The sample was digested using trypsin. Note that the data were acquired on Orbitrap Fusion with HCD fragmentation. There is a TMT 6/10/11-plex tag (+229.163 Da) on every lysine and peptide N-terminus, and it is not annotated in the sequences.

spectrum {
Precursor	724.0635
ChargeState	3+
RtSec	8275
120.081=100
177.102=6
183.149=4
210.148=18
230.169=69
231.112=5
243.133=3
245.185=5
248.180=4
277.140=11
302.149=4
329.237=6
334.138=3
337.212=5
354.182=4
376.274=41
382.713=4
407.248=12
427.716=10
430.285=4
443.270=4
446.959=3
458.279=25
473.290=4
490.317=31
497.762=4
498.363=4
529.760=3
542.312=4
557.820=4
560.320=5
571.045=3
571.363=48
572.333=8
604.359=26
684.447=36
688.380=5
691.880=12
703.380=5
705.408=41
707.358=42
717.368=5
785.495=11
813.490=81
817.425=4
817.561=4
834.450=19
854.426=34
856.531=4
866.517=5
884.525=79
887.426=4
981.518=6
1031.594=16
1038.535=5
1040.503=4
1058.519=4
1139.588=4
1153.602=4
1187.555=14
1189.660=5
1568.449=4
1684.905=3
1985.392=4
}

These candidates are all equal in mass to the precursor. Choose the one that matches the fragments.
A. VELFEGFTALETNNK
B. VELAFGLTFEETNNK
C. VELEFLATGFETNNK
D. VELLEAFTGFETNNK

The answer is VELLEAFTGFETNNK, option D. Totals of matched b and y ions: 9 for A, 8 for B, 13 for C and 16 for D.

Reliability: secure
Fragment annotation: y1 (376.274), y2 (490.317), y3 (604.359), y4 (705.408), y5 (834.450), y6 (981.518), y7 (1038.535), y8 (1139.588), b1 (329.237), b2 (458.279), b3 (571.363), b4 (684.447), b5 (813.490), b6 (884.525), b7 (1031.594), b9 (1189.660), y2-NH3 (473.290), y4-NH3 (688.380), y5-NH3 (817.425), b6-H2O (866.517), a2 (430.285), a5 (785.495), a6 (856.531), internal EL (243.133), internal GFE (334.138), immonium F (120.081), tag ion (230.169)